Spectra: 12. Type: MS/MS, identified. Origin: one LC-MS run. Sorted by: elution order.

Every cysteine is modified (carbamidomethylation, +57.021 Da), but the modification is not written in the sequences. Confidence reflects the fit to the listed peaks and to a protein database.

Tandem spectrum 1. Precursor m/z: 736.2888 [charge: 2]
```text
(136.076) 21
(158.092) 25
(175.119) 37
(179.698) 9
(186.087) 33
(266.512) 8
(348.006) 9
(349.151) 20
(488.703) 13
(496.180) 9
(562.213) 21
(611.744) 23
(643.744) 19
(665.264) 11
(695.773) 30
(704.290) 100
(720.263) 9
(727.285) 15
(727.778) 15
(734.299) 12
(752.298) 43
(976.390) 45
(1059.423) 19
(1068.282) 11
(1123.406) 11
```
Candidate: NAYM(+15.99)SHSCTNDR [firm]
Marked peaks: {"imm(Y)": 136.076, "a2": 158.092, "y1": 175.119, "b2": 186.087, "b3": 349.151, "y8^2": 488.703, "b4": 496.180, "y9^2": 562.213, "y10-CH4SO^2": 611.744, "y10^2": 643.744, "y5": 665.264, "precursor-CH4SO^2": 704.290, "b6": 720.263, "precursor-H2O^2": 727.285, "precursor-NH3^2": 727.778, "y6-H2O": 734.299, "y6": 752.298, "y8": 976.390, "y9-CH4SO": 1059.423, "y9": 1123.406}

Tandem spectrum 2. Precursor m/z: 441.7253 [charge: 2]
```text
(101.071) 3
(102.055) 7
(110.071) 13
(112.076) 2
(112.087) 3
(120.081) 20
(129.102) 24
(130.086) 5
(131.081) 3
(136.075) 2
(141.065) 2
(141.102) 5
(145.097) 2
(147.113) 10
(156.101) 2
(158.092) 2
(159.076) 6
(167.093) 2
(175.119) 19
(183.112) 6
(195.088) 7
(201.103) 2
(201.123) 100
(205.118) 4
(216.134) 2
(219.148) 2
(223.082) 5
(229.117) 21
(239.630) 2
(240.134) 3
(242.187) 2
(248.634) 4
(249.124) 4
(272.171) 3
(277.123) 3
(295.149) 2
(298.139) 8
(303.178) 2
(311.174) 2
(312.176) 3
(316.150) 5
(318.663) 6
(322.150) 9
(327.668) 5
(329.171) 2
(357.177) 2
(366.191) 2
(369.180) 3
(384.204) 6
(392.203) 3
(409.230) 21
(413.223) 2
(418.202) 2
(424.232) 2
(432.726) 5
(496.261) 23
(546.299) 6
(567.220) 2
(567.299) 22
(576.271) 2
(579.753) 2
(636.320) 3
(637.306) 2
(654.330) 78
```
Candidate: DLSASPHR [firm]
Marked peaks: {"imm(H)": 110.071, "imm(R-NH3)": 112.087, "internal-SA-CO": 131.081, "internal-SA-H2O": 141.065, "y1-NH3": 158.092, "internal-SA": 159.076, "y1": 175.119, "a2": 201.123, "b2": 229.117, "y4-H2O^2": 239.630, "y4^2": 248.634, "y2-NH3": 295.149, "b3-H2O": 298.139, "y2": 312.176, "b3": 316.150, "y6-H2O^2": 318.663, "internal-SPH": 322.150, "y6^2": 327.668, "b4-H2O": 369.180, "y3-NH3": 392.203, "y3": 409.230, "y4": 496.261, "y5": 567.299, "y6-H2O": 636.320, "y6-NH3": 637.306, "y6": 654.330}

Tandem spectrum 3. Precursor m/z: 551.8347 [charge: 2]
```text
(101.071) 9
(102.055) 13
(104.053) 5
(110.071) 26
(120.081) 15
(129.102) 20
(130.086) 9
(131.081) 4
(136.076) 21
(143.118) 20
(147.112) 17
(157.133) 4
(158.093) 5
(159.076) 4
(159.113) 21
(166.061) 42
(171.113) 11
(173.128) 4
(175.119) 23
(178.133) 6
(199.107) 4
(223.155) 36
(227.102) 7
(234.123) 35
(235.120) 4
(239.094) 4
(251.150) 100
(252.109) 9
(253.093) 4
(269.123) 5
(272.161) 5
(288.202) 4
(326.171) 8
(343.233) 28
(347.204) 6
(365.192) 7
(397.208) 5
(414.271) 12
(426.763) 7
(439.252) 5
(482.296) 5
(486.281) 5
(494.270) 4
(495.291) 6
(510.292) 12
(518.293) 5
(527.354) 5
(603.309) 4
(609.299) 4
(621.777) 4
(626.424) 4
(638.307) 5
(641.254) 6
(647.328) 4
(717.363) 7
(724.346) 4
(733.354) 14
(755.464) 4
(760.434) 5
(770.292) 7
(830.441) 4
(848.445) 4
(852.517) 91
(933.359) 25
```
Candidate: LHPEVIAPVK [firm]
Marked peaks: {"imm(E)": 102.055, "imm(H)": 110.071, "y1-H2O": 129.102, "y1-NH3": 130.086, "y1": 147.112, "internal-PE-CO": 199.107, "a2": 223.155, "internal-PE": 227.102, "internal-HP": 235.120, "b2": 251.150, "internal-PEV": 326.171, "y3": 343.233, "y4": 414.271, "y8^2": 426.763, "internal-PEVI": 439.252, "y9^2": 495.291, "internal-PEVIA": 510.292, "y5": 527.354, "y6": 626.424, "y7": 755.464, "b7": 760.434, "y8": 852.517}

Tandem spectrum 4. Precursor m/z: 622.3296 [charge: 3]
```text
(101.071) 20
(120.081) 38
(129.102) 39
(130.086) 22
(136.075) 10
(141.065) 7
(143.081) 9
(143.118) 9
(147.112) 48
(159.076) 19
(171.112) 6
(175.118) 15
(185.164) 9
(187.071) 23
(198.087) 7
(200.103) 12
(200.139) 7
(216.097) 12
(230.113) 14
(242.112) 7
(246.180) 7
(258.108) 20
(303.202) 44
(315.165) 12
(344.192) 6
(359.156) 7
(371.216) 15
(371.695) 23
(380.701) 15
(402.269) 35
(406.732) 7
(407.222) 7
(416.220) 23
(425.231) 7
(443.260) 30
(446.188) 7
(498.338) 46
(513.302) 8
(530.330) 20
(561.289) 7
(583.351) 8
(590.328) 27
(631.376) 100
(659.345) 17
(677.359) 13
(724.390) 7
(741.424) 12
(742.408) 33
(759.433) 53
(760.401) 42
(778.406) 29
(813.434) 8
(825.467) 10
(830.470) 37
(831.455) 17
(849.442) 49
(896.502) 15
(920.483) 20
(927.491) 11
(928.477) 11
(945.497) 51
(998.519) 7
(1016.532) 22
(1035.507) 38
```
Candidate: KSQVFSTAADAQTQVGVK [firm]
Marked peaks: {"imm(Q)": 101.071, "imm(F)": 120.081, "y1-H2O": 129.102, "y1-NH3": 130.086, "internal-AA": 143.081, "y1": 147.112, "internal-AD-CO": 159.076, "internal-AD": 187.071, "internal-SQ-H2O": 198.087, "internal-AQ": 200.103, "internal-SQ": 216.097, "internal-QT": 230.113, "y2": 246.180, "internal-AAD": 258.108, "y3": 303.202, "internal-SQV": 315.165, "b3": 344.192, "internal-TAAD": 359.156, "y7-H2O^2": 371.216, "b7-H2O^2": 380.701, "y4": 402.269, "y8-H2O^2": 406.732, "y8-NH3^2": 407.222, "b8-H2O^2": 416.220, "b4": 443.260, "y5-NH3": 513.302, "y5": 530.330, "b5": 590.328, "y6": 631.376, "b6-H2O": 659.345, "b6": 677.359, "y7-H2O": 741.424, "y7-NH3": 742.408, "y7": 759.433, "b7-H2O": 760.401, "b7": 778.406, "y8": 830.470, "b8": 849.442, "b9": 920.483, "y9-H2O": 927.491, "y9-NH3": 928.477, "y9": 945.497, "y10-H2O": 998.519, "y10": 1016.532, "b10": 1035.507}

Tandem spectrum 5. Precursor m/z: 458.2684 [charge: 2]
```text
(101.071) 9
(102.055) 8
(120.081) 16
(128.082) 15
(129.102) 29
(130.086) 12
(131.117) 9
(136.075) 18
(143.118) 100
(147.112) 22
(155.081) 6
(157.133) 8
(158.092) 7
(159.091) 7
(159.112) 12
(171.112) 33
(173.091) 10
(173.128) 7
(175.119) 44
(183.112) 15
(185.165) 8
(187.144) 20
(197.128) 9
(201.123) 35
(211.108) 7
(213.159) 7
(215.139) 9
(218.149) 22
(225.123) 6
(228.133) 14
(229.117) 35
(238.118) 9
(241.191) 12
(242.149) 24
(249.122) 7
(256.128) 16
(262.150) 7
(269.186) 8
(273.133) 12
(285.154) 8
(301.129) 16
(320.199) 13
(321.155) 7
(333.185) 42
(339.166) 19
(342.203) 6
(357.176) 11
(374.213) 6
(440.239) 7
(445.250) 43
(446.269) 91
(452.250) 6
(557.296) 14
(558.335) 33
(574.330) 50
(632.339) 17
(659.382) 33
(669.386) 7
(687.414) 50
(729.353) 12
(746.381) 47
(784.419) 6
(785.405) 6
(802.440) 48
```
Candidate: LDLQIASR [firm]
Marked peaks: {"imm(Q)": 101.071, "y1-NH3": 158.092, "y1": 175.119, "a2": 201.123, "b2-H2O": 211.108, "b2": 229.117, "y2": 262.150, "y3": 333.185, "b3": 342.203, "internal-DLQ": 357.176, "y4": 446.269, "b4-H2O": 452.250, "y5-NH3": 557.296, "y5": 574.330, "y6": 687.414, "y7-H2O": 784.419, "y7-NH3": 785.405, "y7": 802.440}

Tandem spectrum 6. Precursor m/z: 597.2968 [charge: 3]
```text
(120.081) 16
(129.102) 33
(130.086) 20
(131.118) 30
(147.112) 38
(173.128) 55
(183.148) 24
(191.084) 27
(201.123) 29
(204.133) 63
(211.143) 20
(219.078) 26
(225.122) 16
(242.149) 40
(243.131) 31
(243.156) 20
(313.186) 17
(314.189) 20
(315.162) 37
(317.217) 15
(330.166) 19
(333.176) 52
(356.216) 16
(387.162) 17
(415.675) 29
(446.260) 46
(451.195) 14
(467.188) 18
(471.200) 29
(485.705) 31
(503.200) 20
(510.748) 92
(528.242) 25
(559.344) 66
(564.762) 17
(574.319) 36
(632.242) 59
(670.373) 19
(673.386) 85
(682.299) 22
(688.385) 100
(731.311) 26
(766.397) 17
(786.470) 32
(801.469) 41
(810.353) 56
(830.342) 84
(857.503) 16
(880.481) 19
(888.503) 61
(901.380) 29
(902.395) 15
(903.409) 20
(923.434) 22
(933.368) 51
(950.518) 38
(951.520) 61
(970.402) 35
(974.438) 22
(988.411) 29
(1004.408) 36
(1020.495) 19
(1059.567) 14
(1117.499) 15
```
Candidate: ARCDEVSDALVEQGLK [firm]
Marked peaks: {"y1-H2O": 129.102, "y1-NH3": 130.086, "y1": 147.112, "y3": 317.217, "b8^2": 467.188, "b4": 503.200, "y5": 574.319, "b5": 632.242, "y6": 673.386, "b6": 731.311, "y7": 786.470, "y8": 857.503, "b8": 933.368, "b9": 1004.408, "y10": 1059.567, "b10": 1117.499}
Further peaks fit a co-eluting peptide: M(+15.99)SHVSTGGGASLELLEGK, 3+, precursor 596.96. Ions: y2 204.133, y3 333.176, y4 446.260, b4 471.200, y5 559.344, y6 688.385, y7 801.469, b9 830.342, y8 888.503, b10 901.380, b11 988.411

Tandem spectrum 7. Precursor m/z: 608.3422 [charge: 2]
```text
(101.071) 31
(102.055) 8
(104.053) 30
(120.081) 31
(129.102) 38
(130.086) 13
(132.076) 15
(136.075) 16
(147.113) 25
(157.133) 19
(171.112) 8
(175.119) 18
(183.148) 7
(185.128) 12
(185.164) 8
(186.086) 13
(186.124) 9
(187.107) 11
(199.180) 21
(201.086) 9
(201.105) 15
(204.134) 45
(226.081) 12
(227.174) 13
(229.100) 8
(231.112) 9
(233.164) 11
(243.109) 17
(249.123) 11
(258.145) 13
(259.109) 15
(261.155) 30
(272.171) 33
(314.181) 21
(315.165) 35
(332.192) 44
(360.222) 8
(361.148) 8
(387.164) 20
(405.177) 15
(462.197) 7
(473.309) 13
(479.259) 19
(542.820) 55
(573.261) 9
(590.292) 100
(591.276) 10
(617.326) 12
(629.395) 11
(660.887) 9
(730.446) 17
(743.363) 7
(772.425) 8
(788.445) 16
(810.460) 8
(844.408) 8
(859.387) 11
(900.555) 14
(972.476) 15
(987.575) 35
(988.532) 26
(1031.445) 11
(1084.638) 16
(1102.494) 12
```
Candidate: MPSGLTGVLVNK [firm]
Marked peaks: {"imm(M)": 104.053, "y1-H2O": 129.102, "y1-NH3": 130.086, "y1": 147.113, "a2": 201.105, "b2": 229.100, "internal-SGL": 258.145, "y2": 261.155, "y3": 360.222, "y4": 473.309, "y11^2": 542.820, "y6": 629.395, "y7": 730.446, "b8": 743.363, "y9": 900.555, "y10": 987.575, "y11": 1084.638}

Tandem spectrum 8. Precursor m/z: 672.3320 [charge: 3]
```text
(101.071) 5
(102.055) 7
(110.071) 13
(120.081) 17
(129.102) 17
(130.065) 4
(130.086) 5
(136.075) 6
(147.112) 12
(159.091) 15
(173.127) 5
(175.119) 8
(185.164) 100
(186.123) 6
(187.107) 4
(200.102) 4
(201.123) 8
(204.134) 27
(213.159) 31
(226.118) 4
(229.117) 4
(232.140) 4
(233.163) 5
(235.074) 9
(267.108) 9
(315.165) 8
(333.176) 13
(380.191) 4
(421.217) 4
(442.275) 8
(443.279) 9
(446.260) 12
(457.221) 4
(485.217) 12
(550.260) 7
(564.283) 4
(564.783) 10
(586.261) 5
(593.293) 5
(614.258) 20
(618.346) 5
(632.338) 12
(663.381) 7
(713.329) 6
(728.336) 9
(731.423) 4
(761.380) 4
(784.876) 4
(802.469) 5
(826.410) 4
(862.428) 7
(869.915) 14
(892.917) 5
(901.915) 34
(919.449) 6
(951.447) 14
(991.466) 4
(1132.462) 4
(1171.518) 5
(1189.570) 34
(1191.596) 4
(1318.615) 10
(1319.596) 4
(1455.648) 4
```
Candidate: IVSM(+15.99)IHEPTETEWLEGK [firm]
Marked peaks: {"imm(E)": 102.055, "imm(H)": 110.071, "y1-H2O": 129.102, "y1-NH3": 130.086, "y1": 147.112, "imm(W)": 159.091, "a2": 185.164, "y2-H2O": 186.123, "y2-NH3": 187.107, "y2": 204.134, "b2": 213.159, "internal-SM(+15.99)": 235.074, "internal-HE": 267.108, "y3-H2O": 315.165, "y3": 333.176, "internal-IHE": 380.191, "y4": 446.260, "internal-SM(+15.99)IH": 485.217, "y5": 632.338, "y12^2": 728.336, "y6": 761.380, "y13^2": 784.876, "b7": 826.410, "y7": 862.428, "y15-CH4SO^2": 869.915, "y15-H2O^2": 892.917, "y15^2": 901.915, "y16-CH4SO^2": 919.449, "y16^2": 951.447, "y8": 991.466, "y10": 1189.570, "y11": 1318.615}

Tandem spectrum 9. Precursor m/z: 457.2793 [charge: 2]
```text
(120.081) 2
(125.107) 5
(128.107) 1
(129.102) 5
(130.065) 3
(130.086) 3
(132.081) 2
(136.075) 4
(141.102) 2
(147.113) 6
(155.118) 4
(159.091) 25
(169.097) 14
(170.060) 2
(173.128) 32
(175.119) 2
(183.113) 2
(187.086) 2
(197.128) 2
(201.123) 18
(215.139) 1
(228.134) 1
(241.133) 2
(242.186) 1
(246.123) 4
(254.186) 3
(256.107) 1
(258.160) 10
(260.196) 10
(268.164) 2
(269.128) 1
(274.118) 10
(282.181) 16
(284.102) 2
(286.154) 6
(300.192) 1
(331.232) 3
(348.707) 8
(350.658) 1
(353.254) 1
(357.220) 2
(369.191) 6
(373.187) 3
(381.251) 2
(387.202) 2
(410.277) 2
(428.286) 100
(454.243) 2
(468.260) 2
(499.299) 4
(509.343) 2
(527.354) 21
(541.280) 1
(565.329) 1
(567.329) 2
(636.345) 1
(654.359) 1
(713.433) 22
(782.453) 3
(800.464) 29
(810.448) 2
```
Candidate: LSWVPAIK [firm]
Marked peaks: {"y1-H2O": 129.102, "y1-NH3": 130.086, "internal-PA-CO": 141.102, "y1": 147.113, "imm(W)": 159.091, "internal-PA": 169.097, "a2": 173.128, "b2-H2O": 183.113, "internal-VP": 197.128, "b2": 201.123, "y2-H2O": 242.186, "internal-SW-CO": 246.123, "internal-SW-H2O": 256.107, "internal-WV-CO": 258.160, "y2": 260.196, "internal-VPA": 268.164, "internal-SW": 274.118, "internal-PAI": 282.181, "internal-WV": 286.154, "y3": 331.232, "y6-NH3^2": 348.707, "y6^2": 357.220, "b3-H2O": 369.191, "internal-SWV": 373.187, "internal-VPAI": 381.251, "b3": 387.202, "y4-H2O": 410.277, "y4": 428.286, "internal-WVPA": 454.243, "b4-H2O": 468.260, "y5": 527.354, "b6-H2O": 636.345, "b6": 654.359, "y6": 713.433, "y7-H2O": 782.453, "y7": 800.464}

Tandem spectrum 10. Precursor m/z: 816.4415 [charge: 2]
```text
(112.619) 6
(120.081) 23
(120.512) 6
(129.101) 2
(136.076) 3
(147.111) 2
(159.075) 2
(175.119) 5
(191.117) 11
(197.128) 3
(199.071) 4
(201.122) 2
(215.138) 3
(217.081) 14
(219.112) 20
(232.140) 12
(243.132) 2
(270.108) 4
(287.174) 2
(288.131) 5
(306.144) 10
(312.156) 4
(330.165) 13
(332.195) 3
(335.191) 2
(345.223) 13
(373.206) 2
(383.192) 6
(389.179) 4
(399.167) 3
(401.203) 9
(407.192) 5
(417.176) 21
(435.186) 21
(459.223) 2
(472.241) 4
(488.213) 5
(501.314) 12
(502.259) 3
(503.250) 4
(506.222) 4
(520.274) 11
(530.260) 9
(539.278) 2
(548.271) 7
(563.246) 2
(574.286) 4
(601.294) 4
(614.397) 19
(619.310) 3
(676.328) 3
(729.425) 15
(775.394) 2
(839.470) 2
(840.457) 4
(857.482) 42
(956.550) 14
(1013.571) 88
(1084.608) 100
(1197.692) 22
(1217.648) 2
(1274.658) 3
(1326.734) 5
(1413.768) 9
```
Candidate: FASEIAGVQDLGVLGR [firm]
Marked peaks: {"imm(F)": 120.081, "internal-AS": 159.075, "y1": 175.119, "a2": 191.117, "internal-SE-H2O": 199.071, "internal-EI-CO": 215.138, "internal-SE": 217.081, "b2": 219.112, "y2": 232.140, "internal-EI": 243.132, "b3-H2O": 288.131, "b3": 306.144, "internal-SEI-H2O": 312.156, "internal-SEI": 330.165, "y3": 345.223, "internal-ASEI": 401.203, "a4": 407.192, "b4-H2O": 417.176, "b4": 435.186, "y5": 501.314, "a5": 520.274, "b5-H2O": 530.260, "b5": 548.271, "b6-H2O": 601.294, "y6": 614.397, "b6": 619.310, "b7": 676.328, "y7": 729.425, "b8": 775.394, "y8-H2O": 839.470, "y8-NH3": 840.457, "y8": 857.482, "y9": 956.550, "y10": 1013.571, "y11": 1084.608, "y12": 1197.692, "y13": 1326.734, "y14": 1413.768}

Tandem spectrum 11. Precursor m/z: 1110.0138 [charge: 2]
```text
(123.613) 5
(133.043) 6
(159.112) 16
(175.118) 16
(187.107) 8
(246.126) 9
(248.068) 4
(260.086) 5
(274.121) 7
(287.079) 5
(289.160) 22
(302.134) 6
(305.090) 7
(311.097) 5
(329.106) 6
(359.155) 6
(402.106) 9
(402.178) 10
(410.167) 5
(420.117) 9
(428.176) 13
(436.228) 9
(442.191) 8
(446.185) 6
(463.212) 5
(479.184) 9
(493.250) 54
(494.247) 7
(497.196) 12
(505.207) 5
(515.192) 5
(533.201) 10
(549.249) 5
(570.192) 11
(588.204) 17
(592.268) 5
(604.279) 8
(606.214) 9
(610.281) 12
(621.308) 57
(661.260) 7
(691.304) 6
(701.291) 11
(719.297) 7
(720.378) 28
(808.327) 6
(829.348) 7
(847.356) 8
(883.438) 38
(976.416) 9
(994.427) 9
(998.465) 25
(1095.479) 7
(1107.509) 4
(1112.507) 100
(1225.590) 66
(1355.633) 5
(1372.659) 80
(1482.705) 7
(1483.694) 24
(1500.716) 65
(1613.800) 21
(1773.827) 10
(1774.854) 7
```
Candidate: SVDGSCIQFINDYVQGFNR [firm]
Marked peaks: {"imm(C(cam))": 133.043, "a2": 159.112, "y1": 175.118, "b2": 187.107, "internal-CI-CO": 246.126, "internal-SC": 248.068, "internal-DGS": 260.086, "internal-CI": 274.121, "internal-GSC-H2O": 287.079, "y2": 289.160, "b3": 302.134, "internal-GSC": 305.090, "b4": 359.155, "internal-CIQ": 402.178, "internal-DGSC": 420.117, "b5-H2O": 428.176, "y3": 436.228, "b5": 446.185, "y4": 493.250, "internal-CIQF": 549.249, "b6-H2O": 588.204, "y5-NH3": 604.279, "b6": 606.214, "y5": 621.308, "a7": 691.304, "b7-H2O": 701.291, "b7": 719.297, "y6": 720.378, "b8-H2O": 829.348, "b8": 847.356, "y7": 883.438, "b9-H2O": 976.416, "b9": 994.427, "y8": 998.465, "y9-NH3": 1095.479, "b10": 1107.509, "y9": 1112.507, "y10": 1225.590, "y11-NH3": 1355.633, "y11": 1372.659, "y12-H2O": 1482.705, "y12-NH3": 1483.694, "y12": 1500.716, "y13": 1613.800, "y14": 1773.827}

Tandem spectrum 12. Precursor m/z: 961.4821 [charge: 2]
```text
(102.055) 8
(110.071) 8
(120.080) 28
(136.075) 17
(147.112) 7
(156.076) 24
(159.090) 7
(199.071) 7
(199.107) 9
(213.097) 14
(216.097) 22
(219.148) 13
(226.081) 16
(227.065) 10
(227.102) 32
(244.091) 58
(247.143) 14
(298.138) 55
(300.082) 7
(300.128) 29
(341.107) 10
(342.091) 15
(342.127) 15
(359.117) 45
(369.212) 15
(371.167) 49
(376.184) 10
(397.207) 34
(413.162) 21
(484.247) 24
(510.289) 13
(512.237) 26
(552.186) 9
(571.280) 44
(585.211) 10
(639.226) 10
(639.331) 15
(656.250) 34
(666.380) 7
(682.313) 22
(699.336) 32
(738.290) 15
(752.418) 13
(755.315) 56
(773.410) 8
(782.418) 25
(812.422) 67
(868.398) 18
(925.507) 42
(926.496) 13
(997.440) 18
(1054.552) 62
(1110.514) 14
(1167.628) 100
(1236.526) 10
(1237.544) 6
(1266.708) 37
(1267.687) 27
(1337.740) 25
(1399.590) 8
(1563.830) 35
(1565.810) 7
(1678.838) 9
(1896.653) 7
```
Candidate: NEDPEAVLEIIQSIASGH [firm]
Marked peaks: {"imm(E)": 102.055, "imm(H)": 110.071, "y1": 156.076, "internal-PE-CO": 199.107, "y2": 213.097, "a2": 216.097, "b2-H2O": 226.081, "b2-NH3": 227.065, "internal-PE": 227.102, "b2": 244.091, "internal-PEA": 298.138, "y3": 300.128, "b3-H2O": 341.107, "b3-NH3": 342.091, "internal-EDP": 342.127, "b3": 359.117, "y4": 371.167, "internal-PEAV": 397.207, "internal-DPEA": 413.162, "y5": 484.247, "internal-PEAVL": 510.289, "y6": 571.280, "b5": 585.211, "b6-NH3": 639.226, "internal-PEAVLE": 639.331, "b6": 656.250, "y7-NH3": 682.313, "y7": 699.336, "b7-NH3": 738.290, "b7": 755.315, "y15-H2O^2": 773.410, "y15^2": 782.418, "y8": 812.422, "b8": 868.398, "y9": 925.507, "b9": 997.440, "y10": 1054.552, "b10": 1110.514, "y11": 1167.628, "y12": 1266.708, "y13": 1337.740, "y15": 1563.830, "y16": 1678.838}

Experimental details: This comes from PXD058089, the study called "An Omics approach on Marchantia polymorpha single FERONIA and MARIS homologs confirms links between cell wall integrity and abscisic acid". The sample was sourced from Marchantia polymorpha. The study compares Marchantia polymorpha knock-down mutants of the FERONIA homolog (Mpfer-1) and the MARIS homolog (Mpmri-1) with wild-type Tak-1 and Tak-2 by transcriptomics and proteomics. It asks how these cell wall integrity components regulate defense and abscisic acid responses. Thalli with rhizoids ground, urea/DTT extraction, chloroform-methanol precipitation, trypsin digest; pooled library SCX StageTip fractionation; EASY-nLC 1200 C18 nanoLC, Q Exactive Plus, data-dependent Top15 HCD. Sample conditions: run type: fraction series; material: thallus with rhizoids; pooled conditions: Tak-1, Tak-2, Mpfer-1, Mpmri-1; extract: strong cation exchange fractionation; fraction: SCX fraction 7. Peptides were generated by digestion with trypsin. Fragmentation: HCD; instrument: Q Exactive Plus.